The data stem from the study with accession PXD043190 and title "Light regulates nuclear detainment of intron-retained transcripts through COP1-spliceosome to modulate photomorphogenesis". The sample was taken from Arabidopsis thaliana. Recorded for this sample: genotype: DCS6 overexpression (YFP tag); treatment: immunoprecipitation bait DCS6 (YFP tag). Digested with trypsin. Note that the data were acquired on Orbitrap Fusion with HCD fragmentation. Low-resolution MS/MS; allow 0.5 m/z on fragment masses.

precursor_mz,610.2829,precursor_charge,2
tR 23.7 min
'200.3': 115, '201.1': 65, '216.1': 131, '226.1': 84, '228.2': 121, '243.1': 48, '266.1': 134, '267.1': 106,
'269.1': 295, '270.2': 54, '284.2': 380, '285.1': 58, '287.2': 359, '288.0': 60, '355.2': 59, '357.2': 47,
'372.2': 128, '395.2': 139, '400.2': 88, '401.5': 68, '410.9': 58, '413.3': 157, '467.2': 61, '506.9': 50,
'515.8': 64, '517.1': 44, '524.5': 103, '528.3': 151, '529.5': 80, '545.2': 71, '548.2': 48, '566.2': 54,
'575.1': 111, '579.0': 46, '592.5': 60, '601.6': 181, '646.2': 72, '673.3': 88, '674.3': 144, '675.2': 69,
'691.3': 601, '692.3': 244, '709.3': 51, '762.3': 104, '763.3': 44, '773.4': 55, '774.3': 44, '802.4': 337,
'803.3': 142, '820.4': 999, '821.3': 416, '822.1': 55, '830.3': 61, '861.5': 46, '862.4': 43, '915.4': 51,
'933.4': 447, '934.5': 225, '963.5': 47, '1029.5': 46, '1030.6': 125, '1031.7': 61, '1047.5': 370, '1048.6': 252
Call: ATNIEYDEHK (confidence 99%)
Chemical formula: C52H78N14O20; Monoisotopic mass: 1218.5517 Da; Mass error: -0.4 ppm; Share of listed intensity explained: 65%; Cleavages seen: 8 of 9; Observed mass: 1218.551 Da
Annotation: y6 (820.4), y5 (691.3), y7 (933.4), y6 M+1 (821.3), y2 (284.2), y8 (1047.5), b3 (287.2), b3-H2O (269.1), y8 M+1 (1048.6), y7 M+1 (934.5), y3 (413.3), y4 (528.3), y5-NH3 or b6-H2O (674.3), y3-H2O (395.2), y2-H2O (266.1), a4 (372.2), y8-NH3 (1030.6), y9 2+ (575.1), y8 2+ (524.5), b4 (400.2), y5-H2O (673.3), y7 2+ (467.2), y8-NH3 M+1 (1031.7), y7-H2O (915.4), y8-H2O (1029.5)